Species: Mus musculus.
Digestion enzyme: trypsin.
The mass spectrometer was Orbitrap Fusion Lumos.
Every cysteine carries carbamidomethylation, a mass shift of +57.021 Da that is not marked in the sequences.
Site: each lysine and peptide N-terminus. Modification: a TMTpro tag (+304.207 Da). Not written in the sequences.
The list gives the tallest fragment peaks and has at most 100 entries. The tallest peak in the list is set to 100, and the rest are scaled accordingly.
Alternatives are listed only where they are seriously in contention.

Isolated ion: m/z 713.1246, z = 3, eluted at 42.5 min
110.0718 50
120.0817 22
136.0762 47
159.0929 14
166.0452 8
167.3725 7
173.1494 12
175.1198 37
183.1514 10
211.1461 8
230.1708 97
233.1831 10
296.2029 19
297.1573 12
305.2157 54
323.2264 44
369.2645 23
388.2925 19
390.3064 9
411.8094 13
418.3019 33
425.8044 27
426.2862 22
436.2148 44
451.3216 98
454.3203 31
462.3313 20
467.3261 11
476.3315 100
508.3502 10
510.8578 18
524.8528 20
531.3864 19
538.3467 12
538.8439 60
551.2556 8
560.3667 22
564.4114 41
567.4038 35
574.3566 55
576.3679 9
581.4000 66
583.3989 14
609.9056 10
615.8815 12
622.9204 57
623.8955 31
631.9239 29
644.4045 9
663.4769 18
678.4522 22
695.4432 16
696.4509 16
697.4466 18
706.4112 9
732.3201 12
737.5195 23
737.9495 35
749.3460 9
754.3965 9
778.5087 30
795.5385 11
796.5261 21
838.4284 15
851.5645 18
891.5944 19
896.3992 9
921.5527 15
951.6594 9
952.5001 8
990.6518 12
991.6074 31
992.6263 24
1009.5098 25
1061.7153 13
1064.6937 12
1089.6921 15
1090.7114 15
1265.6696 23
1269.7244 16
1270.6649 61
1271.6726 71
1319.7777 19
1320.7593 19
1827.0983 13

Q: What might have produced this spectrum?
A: KNPQAVLDVLK
Match confidence: 0.99

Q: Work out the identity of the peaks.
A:
* 297.1573 = internal PQA
* 305.2157 = cleaved tag
* 369.2645 = b1++
* 426.2862 = b2++
* 451.3216 = y1
* 538.8439 = b4++
* 564.4114 = y2
* 574.3566 = b5++
* 623.8955 = b6++
* 663.4769 = y3
* 737.5195 = b1
* 737.9495 = b8++
* 778.5087 = y4
* 851.5645 = b2
* 891.5944 = y5
* 990.6518 = y6

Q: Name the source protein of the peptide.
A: Serine/threonine-protein kinase PAK 2 (Pak2, Q8CIN4), residues 118 to 128 (not unique: other genes encoding it, 1).

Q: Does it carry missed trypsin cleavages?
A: 1, located after K1.

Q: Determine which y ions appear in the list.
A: y1, y2, y3, y4, y5 and y6.

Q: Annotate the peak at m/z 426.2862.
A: The annotation at m/z 426.2862 is b2++, which stands for the first 2 residues (KN), charge 2+.